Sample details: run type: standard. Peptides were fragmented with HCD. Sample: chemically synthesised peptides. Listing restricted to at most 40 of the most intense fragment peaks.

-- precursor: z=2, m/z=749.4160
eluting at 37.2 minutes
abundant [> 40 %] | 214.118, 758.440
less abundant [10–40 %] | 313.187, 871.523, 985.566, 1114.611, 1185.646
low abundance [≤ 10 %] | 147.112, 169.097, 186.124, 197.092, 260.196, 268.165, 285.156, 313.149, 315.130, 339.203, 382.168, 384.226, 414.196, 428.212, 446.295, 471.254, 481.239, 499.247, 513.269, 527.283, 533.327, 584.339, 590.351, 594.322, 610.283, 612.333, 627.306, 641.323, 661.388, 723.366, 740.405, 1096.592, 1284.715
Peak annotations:
- y1 +K, 147.11
- y2 +L, 260.20
- y4 +SV, 446.30
- y5 +S, 533.33
- y6 +G, 590.35
- y7 +A, 661.39
- y8 +P, 758.44
- y9 +L, 871.52
- y10 +N, 985.57
- y11 +E, 1114.61
- y12 +A, 1185.65
- y13 +V, 1284.72
- b2 +VN, 214.12
- b3 +V, 313.19
- b4 +A, 384.23
- b5 +E, 513.27
- b6 +N, 627.31
- y11-H2O, 1096.59
- b2-NH3, 197.09
- b6-NH3, 610.28
- b7-NH3, 723.37
- a2, 186.12
- internal-PA, 169.10
- internal-NVA, 285.16
- internal-PAGS, 313.15
- internal-AEN, 315.13
- internal-LPAG, 339.20
- internal-NVAE, 414.20
- internal-AENL, 428.21
- internal-PAGSSV, 499.25
Proposed sequence: VNVAENLPAGSSVLK
Chance of being right: 99%
Alternatives: none found
Modified residues: none
Elemental formula: C65H112N18O22
Calculated monoisotopic mass: 1496.8199 Da
Explained intensity: 89%
Measured neutral mass: 1496.817 Da
Order not fixed by the main ion series: V1-N2, S12-V13